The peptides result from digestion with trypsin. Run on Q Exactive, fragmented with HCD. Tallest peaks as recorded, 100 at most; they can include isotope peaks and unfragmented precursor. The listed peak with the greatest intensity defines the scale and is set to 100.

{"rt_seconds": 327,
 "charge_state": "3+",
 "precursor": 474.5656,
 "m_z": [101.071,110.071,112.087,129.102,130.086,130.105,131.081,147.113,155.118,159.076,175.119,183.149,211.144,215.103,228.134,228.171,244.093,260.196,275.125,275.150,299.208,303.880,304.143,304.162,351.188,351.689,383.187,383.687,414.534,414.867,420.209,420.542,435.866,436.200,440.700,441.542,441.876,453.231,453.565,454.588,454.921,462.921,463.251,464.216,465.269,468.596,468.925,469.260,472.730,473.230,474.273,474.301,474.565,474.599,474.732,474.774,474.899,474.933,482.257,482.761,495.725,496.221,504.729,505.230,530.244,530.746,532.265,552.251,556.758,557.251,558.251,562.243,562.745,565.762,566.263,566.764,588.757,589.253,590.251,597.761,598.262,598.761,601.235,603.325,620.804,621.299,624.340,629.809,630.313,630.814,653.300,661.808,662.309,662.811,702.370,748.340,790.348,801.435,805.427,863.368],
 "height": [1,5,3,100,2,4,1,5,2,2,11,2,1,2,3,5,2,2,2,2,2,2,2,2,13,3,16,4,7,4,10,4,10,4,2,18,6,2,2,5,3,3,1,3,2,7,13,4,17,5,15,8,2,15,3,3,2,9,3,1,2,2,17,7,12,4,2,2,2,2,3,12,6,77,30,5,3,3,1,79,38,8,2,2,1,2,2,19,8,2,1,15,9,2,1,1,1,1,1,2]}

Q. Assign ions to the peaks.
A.
101.071	imm. Q
112.087	imm. R-NH3
175.119	y1
211.144	b2-NH3
228.171	b2
275.150	y4^2+
299.208	b3
351.188	y6-CH4SO^2+
351.689	y6-CH4SO^2+ isotope
383.187	y6^2+
383.687	y6^2+ isotope
440.700	y7^2+
441.542	y11^3+
441.876	y11^3+ isotope
453.231	p-CH4SO^3+
453.565	p-CH4SO^3+ isotope
472.730	y8-CH4SO^2+
473.230	y8-CH4SO^2+ isotope
474.565	p^3+
495.725	y8-H2O^2+
496.221	y8-NH3^2+
504.729	y8^2+
505.230	y8^2+ isotope
530.244	y9-CH4SO^2+
530.746	y9-CH4SO^2+ isotope
532.265	y4-NH3
562.243	y9^2+
562.745	y9^2+ isotope
565.762	y10-CH4SO^2+
566.263	y10-CH4SO^2+ isotope
566.764	y10-CH4SO^2+ 2nd isotope
588.757	y10-H2O^2+
589.253	y10-H2O^2+ isotope
597.761	y10^2+
598.262	y10^2+ isotope
598.761	y10^2+ 2nd isotope
629.809	y11-CH4SO^2+
630.313	y11-CH4SO^2+ isotope
630.814	y11-CH4SO^2+ 2nd isotope
653.300	y11-NH3^2+
661.808	y11^2+
662.309	y11^2+ isotope
662.811	y11^2+ 2nd isotope
748.340	y6-NH3
863.368	y7-NH3

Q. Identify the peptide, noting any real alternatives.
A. VKADQDSEAM(ox)RR (confidence 99%)